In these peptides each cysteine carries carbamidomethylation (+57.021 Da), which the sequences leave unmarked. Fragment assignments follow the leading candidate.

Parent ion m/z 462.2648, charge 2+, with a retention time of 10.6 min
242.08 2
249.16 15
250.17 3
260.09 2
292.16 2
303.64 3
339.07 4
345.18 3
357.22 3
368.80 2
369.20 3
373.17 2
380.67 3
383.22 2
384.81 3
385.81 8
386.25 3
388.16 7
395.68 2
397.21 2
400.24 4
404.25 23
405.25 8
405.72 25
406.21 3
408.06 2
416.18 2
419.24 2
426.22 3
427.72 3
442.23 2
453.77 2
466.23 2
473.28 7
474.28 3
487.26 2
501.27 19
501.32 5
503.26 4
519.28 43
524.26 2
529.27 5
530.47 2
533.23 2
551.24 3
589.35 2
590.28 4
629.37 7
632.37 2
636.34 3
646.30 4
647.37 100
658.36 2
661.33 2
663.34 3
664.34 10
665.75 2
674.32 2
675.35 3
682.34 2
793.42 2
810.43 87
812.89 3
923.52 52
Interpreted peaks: y4+ = 404.25, y5+ +D = 519.28, y6+ +K = 647.37, y7+ +Y = 810.43, y7++ = 405.72, b3+ +IYK = 405.25, b6+ +DSG = 664.34, y5-H2O+ = 501.27, y6-H2O+ = 629.37, y7-NH3+ = 793.42, y7-NH3++ = 397.21, b4-NH3+ = 503.26, b5-NH3+ = 590.28, a2+ = 249.16, a6+ = 636.34, p+ = 923.52, DSG-H2O internal = 242.08, DSG internal = 260.09, DSGI internal = 373.17
Candidate: IYKDSGIK 0.98
Molecular formula: C42H70N10O13 | Calculated mass: 922.5124 Da | Mass error: +2.9 ppm | Matched intensity: 76% | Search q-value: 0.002 | Measured neutral mass: 922.515 Da

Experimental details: The sample was obtained from Flavobacterium johnsoniae. The sample was digested using trypsin. Instrument used: timsTOF Pro.